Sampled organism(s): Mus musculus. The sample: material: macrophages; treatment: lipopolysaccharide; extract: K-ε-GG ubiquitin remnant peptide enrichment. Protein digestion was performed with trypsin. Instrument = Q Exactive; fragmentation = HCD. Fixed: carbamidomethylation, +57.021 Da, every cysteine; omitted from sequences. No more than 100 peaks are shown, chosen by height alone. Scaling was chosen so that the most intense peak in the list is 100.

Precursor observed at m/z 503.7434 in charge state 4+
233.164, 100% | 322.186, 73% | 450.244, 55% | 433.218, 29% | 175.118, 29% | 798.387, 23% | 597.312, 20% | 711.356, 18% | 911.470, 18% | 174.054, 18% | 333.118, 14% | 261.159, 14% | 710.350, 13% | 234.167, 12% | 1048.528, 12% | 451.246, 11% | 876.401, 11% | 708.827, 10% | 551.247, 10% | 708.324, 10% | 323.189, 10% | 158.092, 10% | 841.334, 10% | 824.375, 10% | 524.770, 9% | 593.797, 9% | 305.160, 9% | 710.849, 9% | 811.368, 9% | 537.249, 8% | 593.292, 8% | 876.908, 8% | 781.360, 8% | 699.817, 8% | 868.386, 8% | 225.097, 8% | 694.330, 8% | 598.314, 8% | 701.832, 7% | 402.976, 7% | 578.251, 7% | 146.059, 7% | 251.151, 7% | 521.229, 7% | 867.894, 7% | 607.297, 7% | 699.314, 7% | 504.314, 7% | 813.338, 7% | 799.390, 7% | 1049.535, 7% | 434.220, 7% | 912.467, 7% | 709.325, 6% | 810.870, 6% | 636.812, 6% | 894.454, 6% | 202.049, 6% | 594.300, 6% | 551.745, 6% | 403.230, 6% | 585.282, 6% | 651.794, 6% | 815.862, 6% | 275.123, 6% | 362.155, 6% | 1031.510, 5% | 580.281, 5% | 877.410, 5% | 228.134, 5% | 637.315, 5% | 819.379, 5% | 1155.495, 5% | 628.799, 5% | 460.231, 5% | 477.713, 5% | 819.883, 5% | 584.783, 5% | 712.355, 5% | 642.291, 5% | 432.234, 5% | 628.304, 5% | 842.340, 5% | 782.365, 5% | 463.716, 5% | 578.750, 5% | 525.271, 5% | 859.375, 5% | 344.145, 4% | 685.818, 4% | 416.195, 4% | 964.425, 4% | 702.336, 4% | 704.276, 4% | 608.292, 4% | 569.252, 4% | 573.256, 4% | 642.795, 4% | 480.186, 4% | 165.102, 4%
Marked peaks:
| m/z | ion |
|---|---|
| 175.118 | y1 |
| 322.186 | y2 |
| 450.244 | y3 |
| 597.312 | y4 |
| 711.356 | y5 |
| 798.387 | y6 |
| 911.470 | y7 |
| 1048.528 | y8 |
| 524.770 | y8²⁺ |
| 593.292 | y9²⁺ |
| 636.812 | y10²⁺ |
| 710.350 | y11²⁺ |
| 819.379 | y12²⁺ |
| 876.401 | y13²⁺ |
| 261.159 | b2 |
| 964.425 | b7 |
| 551.247 | b8²⁺ |
| 708.324 | b11²⁺ |
| 158.092 | y1-NH3 |
| 305.160 | y2-NH3 |
| 432.234 | y3-H2O |
| 433.218 | y3-NH3 |
| 580.281 | y4-NH3 |
| 694.330 | y5-NH3 |
| 781.360 | y6-NH3 |
| 1031.510 | y8-NH3 |
| 584.783 | y9-NH3²⁺ |
| 628.304 | y10-NH3²⁺ |
| 701.832 | y11-NH3²⁺ |
| 810.870 | y12-NH3²⁺ |
| 867.894 | y13-NH3²⁺ |
| 699.314 | b11-H2O²⁺ |
| 699.817 | b11-NH3²⁺ |
| 233.164 | a2 |
| 225.097 | internal-SH |
| 228.134 | internal-IN |
| 251.151 | internal-HL |
| 275.123 | internal-HH |
| 333.118 | internal-NW(+31.99) |
| 344.145 | internal-SHH-H2O |
| 362.155 | internal-SHH |
| 480.186 | internal-NW(+31.99)F |
| 234.167 | a2 isotope |
| 323.189 | y2 isotope |
| 434.220 | y3-NH3 isotope |
| 451.246 | y3 isotope |
| 525.271 | y8²⁺ isotope |
| 551.745 | b8²⁺ isotope |
| 585.282 | y9-NH3²⁺ isotope |
| 593.797 | y9²⁺ isotope |
| 594.300 | y9²⁺ 2nd isotope |
| 598.314 | y4 isotope |
| 637.315 | y10²⁺ isotope |
| 702.336 | y11-NH3²⁺ isotope |
| 708.827 | b11²⁺ isotope |
| 709.325 | b11²⁺ 2nd isotope |
| 710.849 | y11²⁺ isotope |
| 712.355 | y5 isotope |
| 782.365 | y6-NH3 isotope |
| 799.390 | y6 isotope |
| 811.368 | y12-NH3²⁺ isotope |
| 819.883 | y12²⁺ isotope |
| 876.908 | y13²⁺ isotope |
| 877.410 | y13²⁺ 2nd isotope |
| 912.467 | y7 isotope |
| 1049.535 | y8 isotope |
Ranking:
  FINW(+31.99)FSHHLSNFQFR | 0.90
Calculated monoisotopic mass: 2010.9489 Da | Share of listed intensity explained: 79% | Backbone bonds with an ion: 13 of 14 | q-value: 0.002 | From protein: Nuclear cap-binding protein subunit 1 (Ncbp1, Q3UYV9) | Protein positions: 413-427 | Precursor neutral mass: 2010.944 Da